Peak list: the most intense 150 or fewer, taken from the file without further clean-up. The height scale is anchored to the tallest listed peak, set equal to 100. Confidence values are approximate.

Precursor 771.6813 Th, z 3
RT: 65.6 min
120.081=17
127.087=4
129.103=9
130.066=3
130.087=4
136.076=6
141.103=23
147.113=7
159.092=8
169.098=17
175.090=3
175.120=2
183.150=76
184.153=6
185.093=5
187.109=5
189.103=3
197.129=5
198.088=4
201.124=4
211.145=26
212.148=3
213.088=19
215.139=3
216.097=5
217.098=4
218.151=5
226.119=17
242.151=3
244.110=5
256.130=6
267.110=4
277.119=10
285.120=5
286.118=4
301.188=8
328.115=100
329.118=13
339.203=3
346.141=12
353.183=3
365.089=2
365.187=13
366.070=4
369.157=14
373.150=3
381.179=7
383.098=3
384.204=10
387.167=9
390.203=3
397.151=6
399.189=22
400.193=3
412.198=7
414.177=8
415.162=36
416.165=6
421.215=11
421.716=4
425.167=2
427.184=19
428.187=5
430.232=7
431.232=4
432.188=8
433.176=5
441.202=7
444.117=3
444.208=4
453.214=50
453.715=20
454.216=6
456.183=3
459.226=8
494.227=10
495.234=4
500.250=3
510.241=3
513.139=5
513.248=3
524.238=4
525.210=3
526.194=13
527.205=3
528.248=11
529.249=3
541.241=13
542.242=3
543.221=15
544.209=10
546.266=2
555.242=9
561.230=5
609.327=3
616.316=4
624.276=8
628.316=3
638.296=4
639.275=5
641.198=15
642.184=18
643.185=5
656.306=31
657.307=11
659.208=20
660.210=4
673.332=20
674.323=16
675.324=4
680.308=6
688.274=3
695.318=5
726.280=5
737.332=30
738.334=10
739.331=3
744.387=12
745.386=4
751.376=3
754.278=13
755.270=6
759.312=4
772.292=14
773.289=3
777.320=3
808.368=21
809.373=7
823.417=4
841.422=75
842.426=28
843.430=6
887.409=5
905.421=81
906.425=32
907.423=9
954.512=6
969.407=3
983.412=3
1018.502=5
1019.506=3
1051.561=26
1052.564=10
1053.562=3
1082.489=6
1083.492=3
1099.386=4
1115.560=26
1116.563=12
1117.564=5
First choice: QSS[Phospho]FEIPDDVPLPAGWEM[Oxidation]AK (0.70); or QS[Phospho]SFEIPDDVPLPAGWEM[Oxidation]AK (0.25)
The peaks do not settle the modification site.
Source protein: Transcriptional coactivator YAP1 (YAP1, P46937)
Position in protein: 162-181
Observed mass: 2312.022 Da
Marked peaks, taking the likeliest candidate: imm(F) 120.081, y1-H2O 129.103, y1-NH3 130.087, y1 147.113, imm(W) 159.092, b2-H2O 198.088, y2-NH3 201.124, b2 216.097, y2 218.151, int. PAG 226.119, b3-H3PO4 285.120, y3-CH4SO 301.188, int. PDD 328.115, int. PDD iso1 329.118, int. LPAG 339.203, b3-H2O 365.089, y3 365.187, b3-NH3 366.070, int. GWE 373.150, b3 383.098, int. FEI 390.203, int. PAGW 412.198, y8-CH4SO(2+) 421.215, y8-CH4SO(2+) iso1 421.716, int. PDDV 427.184, int. PDDV iso1 428.187, y4-CH4SO 430.232, y4-CH4SO iso1 431.232, b4-H3PO4 432.188, int. IPDD 441.202, int. S[Phospho]FE 444.117, y8-H2O(2+) 444.208, y8(2+) 453.214, y8(2+) iso1 453.715, y8(2+) iso2 454.216, y4 494.227, y4 iso1 495.234, b4-NH3 513.139, int. PDDVP 524.238, int. PAGWE 541.241, int. PAGWE iso1 542.242, b5-H3PO4 561.230, b5-H2O 641.198, b5-NH3 642.184, b5-NH3 iso1 643.185, b5 659.208, b5 iso1 660.210, y6-CH4SO 673.332, b6-H3PO4 674.323, b6-H3PO4 iso1 675.324, y5 680.308, int. PAGWEM[Oxidation] 688.274, y6 737.332, y6 iso1 738.334, y6 iso2 739.331, b6-H2O 754.278, b6-NH3 755.270, y7 808.368, y7 iso1 809.373, y8-CH4SO 841.422, y8-CH4SO iso1 842.426, y8-CH4SO iso2 843.430, y8-H2O 887.409, y8 905.421, y8 iso1 906.425, y8 iso2 907.423, y9-CH4SO 954.512, y9 1018.502, y9 iso1 1019.506, y10-CH4SO 1051.561, y10-CH4SO iso1 1052.564, y10-CH4SO iso2 1053.562, y10 1115.560, y10 iso1 1116.563, y10 iso2 1117.564

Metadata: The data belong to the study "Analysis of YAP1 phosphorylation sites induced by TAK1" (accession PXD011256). Sampled organism(s): Homo sapiens. Recorded for this sample: strain: HEK293T; material: cells; genotype: Flag-YAP with HA-TAK1 kinase-dead overexpression; extract: anti-Flag immunoprecipitate (YAP). Digestion was done with trypsin. Precursors were fragmented using HCD; instrument: LTQ Orbitrap Elite.